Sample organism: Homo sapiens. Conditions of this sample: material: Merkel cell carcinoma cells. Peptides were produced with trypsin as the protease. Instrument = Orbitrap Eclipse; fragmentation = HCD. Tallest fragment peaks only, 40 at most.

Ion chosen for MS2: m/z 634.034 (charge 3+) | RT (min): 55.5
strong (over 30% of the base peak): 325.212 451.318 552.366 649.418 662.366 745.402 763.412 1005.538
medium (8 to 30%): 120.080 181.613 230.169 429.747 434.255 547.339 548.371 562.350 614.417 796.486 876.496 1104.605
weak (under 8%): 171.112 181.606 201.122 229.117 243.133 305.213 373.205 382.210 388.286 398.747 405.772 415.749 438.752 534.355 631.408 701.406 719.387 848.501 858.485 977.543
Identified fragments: y1 = 451.32; y2 = 552.37; y3 = 649.42; y3++ = 325.21; y4 = 796.49; y4++ = 398.75; b1 = 434.26; b2 = 547.34; b3 = 662.37; b4 = 763.41; b5 = 876.50; b6 = 1005.54; b7 = 1104.61; y2-H2O = 534.36; y3-H2O = 631.41; b4-H2O = 745.40; b5-H2O = 858.49; a5 = 848.50; a6 = 977.54; internal LD-CO = 201.12; internal LD = 229.12; internal IE = 243.13; imm F = 120.08; cleaved tag = 305.21
Sequences that fit:
1. [TMTpro]-ELDTIEVFPTK[TMTpro] (99%)
Mods: a TMTpro tag on the N-terminus and a TMTpro tag on K11 | Molecular formula: C75[13C]14H144N14[15N]4O26 | Matched intensity: 83% | From protein: Alpha/beta hydrolase domain-containing protein 17A (ABHD17A, Q96GS6) | Protein positions: 82-92 | Taxon: Homo sapiens | Observed mass: 1899.080 Da